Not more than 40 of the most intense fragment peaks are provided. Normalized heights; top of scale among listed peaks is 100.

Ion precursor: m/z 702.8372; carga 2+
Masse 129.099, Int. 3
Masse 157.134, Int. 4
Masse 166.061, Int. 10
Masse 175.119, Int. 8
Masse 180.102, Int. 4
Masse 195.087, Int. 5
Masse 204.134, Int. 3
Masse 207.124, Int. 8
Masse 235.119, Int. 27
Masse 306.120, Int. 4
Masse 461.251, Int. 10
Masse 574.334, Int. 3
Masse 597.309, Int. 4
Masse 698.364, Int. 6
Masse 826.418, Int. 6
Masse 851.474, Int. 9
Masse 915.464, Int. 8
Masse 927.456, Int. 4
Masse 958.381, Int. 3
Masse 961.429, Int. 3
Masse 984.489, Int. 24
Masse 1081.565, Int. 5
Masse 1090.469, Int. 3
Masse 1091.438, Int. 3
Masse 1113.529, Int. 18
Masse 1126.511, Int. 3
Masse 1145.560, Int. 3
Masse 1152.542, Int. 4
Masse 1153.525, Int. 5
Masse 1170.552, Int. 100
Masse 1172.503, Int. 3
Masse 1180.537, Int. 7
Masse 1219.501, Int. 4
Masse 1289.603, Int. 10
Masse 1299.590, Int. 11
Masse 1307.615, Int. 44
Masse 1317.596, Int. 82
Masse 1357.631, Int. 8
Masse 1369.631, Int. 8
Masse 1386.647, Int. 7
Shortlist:
- PHGEGTQTFFQR | 99%
Modified residues: none
Chemical formula: C62H89N19O19
Theoretical neutral mass: 1403.6582 Da
Cleavages seen: 8 of 11
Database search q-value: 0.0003
Assignments: 175.119 = y1; 597.309 = y4; 698.364 = y5; 826.418 = y6; 984.489 = y8; 1113.529 = y9; 1170.552 = y10; 1307.615 = y11; 235.119 = b2; 1152.542 = y10-H2O; 1153.525 = y10-NH3; 1289.603 = y11-H2O; 207.124 = a2; 195.087 = internal HG

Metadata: Sample conditions: organism: Cuerna striata; material: spermatostyles (pooled from several males); extract: SDS-PAGE gel slice, in-gel tryptic digest; fraction: gel slice 3. Protein digestion was performed with trypsin. The mass spectrometer used for acquisition was Orbitrap Fusion Lumos.